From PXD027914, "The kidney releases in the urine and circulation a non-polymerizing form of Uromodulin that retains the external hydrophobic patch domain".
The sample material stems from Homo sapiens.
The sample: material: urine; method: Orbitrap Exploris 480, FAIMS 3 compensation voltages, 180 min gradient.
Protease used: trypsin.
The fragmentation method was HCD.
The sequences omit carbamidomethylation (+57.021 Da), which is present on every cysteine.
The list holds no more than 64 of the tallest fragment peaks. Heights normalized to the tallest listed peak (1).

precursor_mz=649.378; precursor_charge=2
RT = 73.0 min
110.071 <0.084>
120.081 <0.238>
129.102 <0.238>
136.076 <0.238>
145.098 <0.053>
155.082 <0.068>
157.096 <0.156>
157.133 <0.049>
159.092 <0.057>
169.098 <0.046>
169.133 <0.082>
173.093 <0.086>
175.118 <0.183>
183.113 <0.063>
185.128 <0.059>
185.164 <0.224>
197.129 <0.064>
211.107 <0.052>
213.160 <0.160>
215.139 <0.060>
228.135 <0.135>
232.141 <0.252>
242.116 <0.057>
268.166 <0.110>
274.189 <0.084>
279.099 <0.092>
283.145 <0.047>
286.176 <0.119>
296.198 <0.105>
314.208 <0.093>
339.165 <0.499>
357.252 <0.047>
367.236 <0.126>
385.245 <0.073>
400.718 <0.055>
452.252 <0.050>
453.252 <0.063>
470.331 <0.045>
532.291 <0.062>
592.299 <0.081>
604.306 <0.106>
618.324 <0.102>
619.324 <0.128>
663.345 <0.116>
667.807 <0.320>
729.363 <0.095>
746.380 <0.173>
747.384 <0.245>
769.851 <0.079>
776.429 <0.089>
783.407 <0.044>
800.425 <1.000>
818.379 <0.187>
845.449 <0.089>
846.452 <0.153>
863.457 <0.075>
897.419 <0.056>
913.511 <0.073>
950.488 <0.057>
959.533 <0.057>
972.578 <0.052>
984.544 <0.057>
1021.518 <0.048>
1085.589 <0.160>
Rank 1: VLTALPVSVADGR
Confidence: almost certain
Modified residues: none; Chemical formula: C57H100N16O18; Theoretical neutral mass: 1296.7402 Da; Explained intensity: 37%; Cleavages seen: 7 of 12; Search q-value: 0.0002; Protein: IgGFc-binding protein (FCGBP, Q9Y6R7); Order not fixed by the main ion series: V1-L2, P6-V7, S8-D11
Assignments:
| m/z | ion |
|---|---|
| 175.118 | y1 |
| 185.164 | a2 |
| 213.160 | b2 |
| 232.141 | y2 |
| 268.166 | int. LTA-18 |
| 286.176 | int. LTA |
| 296.198 | b3-18 |
| 314.208 | b3 |
| 357.252 | a4 |
| 367.236 | b4-18 |
| 385.245 | b4 |
| 400.718 | y8^2 |
| 604.306 | y6 |
| 783.407 | y8-17 |
| 800.425 | y8 |
| 913.511 | y9 |
| 984.544 | y10 |
| 1085.589 | y11 |